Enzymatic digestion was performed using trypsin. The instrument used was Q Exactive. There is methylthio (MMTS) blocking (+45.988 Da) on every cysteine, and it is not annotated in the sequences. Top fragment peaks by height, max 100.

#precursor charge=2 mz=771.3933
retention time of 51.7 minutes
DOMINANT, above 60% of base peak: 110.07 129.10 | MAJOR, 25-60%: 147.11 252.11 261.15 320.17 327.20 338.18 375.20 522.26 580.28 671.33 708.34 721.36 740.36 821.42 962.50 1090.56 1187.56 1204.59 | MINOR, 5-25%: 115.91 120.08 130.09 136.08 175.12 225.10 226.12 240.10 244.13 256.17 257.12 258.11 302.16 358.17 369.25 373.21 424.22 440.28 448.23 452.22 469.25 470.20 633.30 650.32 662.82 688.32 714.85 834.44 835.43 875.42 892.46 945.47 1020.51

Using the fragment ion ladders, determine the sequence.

The precursor, m/z 771.3933 with charge state 2+, has neutral mass 1540.772 Da.

Stepping through the y ions from the C-terminus, beginning from water plus a proton (19.018):
y1 147.11: +128.09 = K
y2 261.15: +114.04 = N
y3 375.20: +114.05 = N
y4 522.26: +147.06 = F
y5 650.32: +128.06 = Q
y6 721.36: +71.04 = A
y7 834.44: +113.08 = L/I
y8 962.50: +128.06 = Q
y9 1090.56: +128.06 = Q
y10 1204.59: +114.03 = N
The whole peptide (MH+) lies 337.19 above the last y ion, matching an open gap

b ions: N-terminus first, starting mass one proton (1.007):
b? 338.18: +337.17 = an open gap
b? 452.22: +114.04 = N
b? 580.28: +128.06 = Q
b? 708.34: +128.06 = Q
b? 821.42: +113.08 = L/I
b? 892.46: +71.04 = A
b? 1020.51: +128.05 = Q

Reading, N- to C-terminus: [gap 337.17]NQQLAQFNNK (unresolved stretches are given as masses). L = Leu or Ile.

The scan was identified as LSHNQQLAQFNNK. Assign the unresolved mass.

337.17 Da is LSH, whose residues add up to 337.175.
The peptide's calculated mass is 1540.775 Da.

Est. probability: 99%
Labelled peaks: 110.07 = imm. H, 129.10 = y1-18, 721.36 = y6, 522.26 = y4, 375.20 = y3, 147.11 = y1, 338.18 = b3, 1204.59 = y10, 708.34 = b6, 671.33 = y11^2, 261.15 = y2, 320.17 = b3-18, 580.28 = b5, 821.42 = b7, 252.11 = int HN, 1187.56 = y10-17, 962.50 = y8, 1090.56 = y9, 650.32 = y5, 945.47 = y8-17, 244.13 = y2-17, 225.10 = int SH, 452.22 = b4, 130.09 = y1-17, 834.44 = y7, 257.12 = int QQ, 892.46 = b8, 633.30 = y5-17, 358.17 = y3-17, 1020.51 = b9, 875.42 = b8-17, 662.82 = y11-17^2, 714.85 = y12^2, 120.08 = imm. F